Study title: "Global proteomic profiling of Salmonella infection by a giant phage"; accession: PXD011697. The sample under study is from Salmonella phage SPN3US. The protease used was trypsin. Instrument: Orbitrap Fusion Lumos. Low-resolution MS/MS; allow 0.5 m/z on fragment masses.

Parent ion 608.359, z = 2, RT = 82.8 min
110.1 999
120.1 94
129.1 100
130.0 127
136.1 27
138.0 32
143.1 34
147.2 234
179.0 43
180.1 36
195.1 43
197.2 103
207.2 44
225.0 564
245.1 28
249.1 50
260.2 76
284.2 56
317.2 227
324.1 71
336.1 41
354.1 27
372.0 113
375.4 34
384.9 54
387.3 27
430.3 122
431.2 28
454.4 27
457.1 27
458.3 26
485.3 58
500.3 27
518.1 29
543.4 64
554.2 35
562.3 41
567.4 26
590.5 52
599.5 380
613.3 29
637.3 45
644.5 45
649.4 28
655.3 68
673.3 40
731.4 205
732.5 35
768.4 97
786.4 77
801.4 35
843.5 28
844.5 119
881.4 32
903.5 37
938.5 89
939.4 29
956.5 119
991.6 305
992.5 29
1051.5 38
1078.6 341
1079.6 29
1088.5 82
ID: HSFISTLLGIK
Est. probability: 0.99
Competing matches: none
Elemental formula: C57H94N14O15
Calculated mass: 1214.7023 Da
Backbone bonds with an ion: 10 of 10
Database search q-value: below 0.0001
Neutral mass: 1214.703 Da
Ions assigned: immonium F = 120.1 | y1-H2O = 129.1 | y1-NH3 = 130.0 | y1 = 147.2 | a2 = 197.2 | b2-H2O = 207.2 | b2 = 225.0 | y2 = 260.2 | y3 = 317.2 | b3-H2O = 354.1 | b3 = 372.0 | y4 = 430.3 | y4 iso1 = 431.2 | b4 = 485.3 | y5 = 543.4 | b5-H2O = 554.2 | p-H2O++ = 599.5 | y6 = 644.5 | b6-H2O = 655.3 | b6 = 673.3 | y7 = 731.4 | y7 iso1 = 732.5 | b7-H2O = 768.4 | b7 = 786.4 | y8 = 844.5 | b8-H2O = 881.4 | b9-H2O = 938.5 | b9-H2O iso1 = 939.4 | b9 = 956.5 | y9 = 991.6 | y9 iso1 = 992.5 | y10 = 1078.6 | y10 iso1 = 1079.6